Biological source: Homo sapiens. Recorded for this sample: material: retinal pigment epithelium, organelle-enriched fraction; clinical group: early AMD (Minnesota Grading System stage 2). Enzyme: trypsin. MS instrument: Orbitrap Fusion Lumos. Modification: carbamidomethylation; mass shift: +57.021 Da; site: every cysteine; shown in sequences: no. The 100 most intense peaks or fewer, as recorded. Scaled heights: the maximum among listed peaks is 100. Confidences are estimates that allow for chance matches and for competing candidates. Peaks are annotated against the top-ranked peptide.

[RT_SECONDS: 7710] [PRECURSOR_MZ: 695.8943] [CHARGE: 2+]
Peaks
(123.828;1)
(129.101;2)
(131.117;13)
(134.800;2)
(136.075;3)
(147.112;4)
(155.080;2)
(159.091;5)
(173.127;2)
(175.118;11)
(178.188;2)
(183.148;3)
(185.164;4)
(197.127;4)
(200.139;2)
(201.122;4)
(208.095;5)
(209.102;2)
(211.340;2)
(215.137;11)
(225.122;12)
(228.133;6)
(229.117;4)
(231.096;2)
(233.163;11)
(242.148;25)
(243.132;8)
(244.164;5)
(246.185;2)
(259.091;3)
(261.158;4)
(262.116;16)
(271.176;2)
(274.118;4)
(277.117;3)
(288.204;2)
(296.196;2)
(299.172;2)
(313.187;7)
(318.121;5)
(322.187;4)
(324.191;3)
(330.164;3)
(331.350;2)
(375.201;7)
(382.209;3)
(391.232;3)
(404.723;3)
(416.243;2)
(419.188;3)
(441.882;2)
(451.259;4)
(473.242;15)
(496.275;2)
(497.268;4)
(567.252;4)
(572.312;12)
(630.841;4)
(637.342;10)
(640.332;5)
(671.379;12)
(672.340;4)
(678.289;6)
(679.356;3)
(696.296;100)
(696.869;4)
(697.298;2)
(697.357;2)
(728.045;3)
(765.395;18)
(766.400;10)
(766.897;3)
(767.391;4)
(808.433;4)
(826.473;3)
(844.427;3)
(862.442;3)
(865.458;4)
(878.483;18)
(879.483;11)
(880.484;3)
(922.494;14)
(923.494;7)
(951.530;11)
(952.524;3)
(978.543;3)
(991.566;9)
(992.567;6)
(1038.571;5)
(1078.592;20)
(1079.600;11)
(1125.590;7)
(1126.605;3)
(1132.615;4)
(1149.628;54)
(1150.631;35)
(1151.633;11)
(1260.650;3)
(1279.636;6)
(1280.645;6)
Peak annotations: 175.118 y1 +R; 288.204 y2 +L; 451.259 y3 +Y; 637.342 y4 +W; 765.395 y5 +Q; 878.483 y6 +L; 991.566 y7 +L; 1078.592 y8 +S; 1149.628 y9 +A; 242.148 b2 +LQ; 313.187 b3 +A; 271.176 y2-NH3; 1132.615 y9-NH3; 1260.650 y10-NH3; 630.841 y10-NH3++; 225.122 b2-NH3; 382.209 b4-H2O; 496.275 b5-NH3; 922.494 b8-H2O; 173.127 int(SL-CO); 201.122 int(SL); 136.075 immonium Y; 159.091 immonium W; 766.400 y5 isotope; 879.483 y6 isotope; 880.484 y6 2nd isotope; 923.494 b8-H2O isotope; 992.567 y7 isotope; 1079.600 y8 isotope; 1150.631 y9 isotope; 1151.633 y9 2nd isotope
Peptide: LQASLLQWYLR
Confidence: confident, 99%
Mods: none; Formula: C66H103N17O16; Mass error: -2.0 ppm; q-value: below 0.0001; Protein: Palmitoyl thioesterase CPT1C (CPT1C, Q8TCG5); Location: 212-222; Residues whose order the peaks leave open: L1-Q2
Probable second peptide in the scan: FNLLAHLADDLGHVVPNSR, 3+, precursor 696.70. Ions: 262.116 b2; 375.201 b3; 473.242 y4; 572.312 y5; 671.379 y6; 808.433 y7; 865.458 y8; 978.543 y9; 1279.636 y12